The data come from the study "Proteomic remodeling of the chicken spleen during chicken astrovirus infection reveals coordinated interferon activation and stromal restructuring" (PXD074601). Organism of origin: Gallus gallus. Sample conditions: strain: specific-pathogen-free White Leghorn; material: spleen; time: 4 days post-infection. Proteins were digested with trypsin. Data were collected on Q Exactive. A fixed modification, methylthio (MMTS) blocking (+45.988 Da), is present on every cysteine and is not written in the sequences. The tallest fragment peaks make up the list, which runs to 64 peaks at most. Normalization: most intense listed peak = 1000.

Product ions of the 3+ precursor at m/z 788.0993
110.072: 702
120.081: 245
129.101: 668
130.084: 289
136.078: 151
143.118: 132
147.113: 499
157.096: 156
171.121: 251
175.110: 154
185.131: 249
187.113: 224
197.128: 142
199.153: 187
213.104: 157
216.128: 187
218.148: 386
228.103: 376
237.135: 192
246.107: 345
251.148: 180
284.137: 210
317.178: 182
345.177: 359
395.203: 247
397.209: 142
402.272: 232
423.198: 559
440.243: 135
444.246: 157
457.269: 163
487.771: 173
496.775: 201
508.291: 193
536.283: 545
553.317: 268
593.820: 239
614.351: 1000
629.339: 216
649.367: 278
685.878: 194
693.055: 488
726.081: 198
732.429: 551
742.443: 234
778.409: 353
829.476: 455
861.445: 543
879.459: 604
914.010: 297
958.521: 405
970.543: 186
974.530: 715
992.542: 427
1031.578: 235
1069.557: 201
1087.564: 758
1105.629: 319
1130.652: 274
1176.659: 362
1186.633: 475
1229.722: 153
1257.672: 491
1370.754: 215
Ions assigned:
- 147.11: y(1)
- 218.15: y(2)
- 402.27: y(4)
- 614.35: y(6)
- 742.44: y(7)
- 829.48: y(8)
- 958.52: y(9)
- 1087.56: y(10)
- 1186.63: y(11)
- 593.82: y(11)^2
- 1257.67: y(12)
- 629.34: y(12)^2
- 1370.75: y(13)
- 685.88: y(13)^2
- 914.01: y(17)^2
- 970.54: y(18)^2
- 693.06: y(19)^3
- 726.08: y(20)^3
- 423.20: b(4)
- 536.28: b(5)
- 649.37: b(6)
- 778.41: b(7)
- 879.46: b(8)
- 992.54: b(9)
- 496.78: b(9)^2
- 1105.63: b(10)
- 553.32: b(10)^2
- 1176.66: b(11)
- 129.10: y(1)-18
- 130.08: y(1)-17
- 1069.56: y(10)-18
- 861.45: b(8)-18
- 974.53: b(9)-18
- 487.77: b(9)-18^2
- 395.20: a(4)
- 508.29: a(5)
- 237.14: int(VH)
- 251.15: int(HL)
- 345.18: int(ESK)
- 397.21: int(PDAL)
- 457.27: int(LLET)
- 110.07: H immonium
Peptide: ADVHLLETILAVEESKPDALAK (prob. 99%)
Chemical formula: C105H176N26O35
Monoisotopic mass: 2361.2791 Da
Error: -1.3 ppm
Bonds covered: 18 of 21
Protein's organism: Gallus gallus
Neutral mass: 2361.276 Da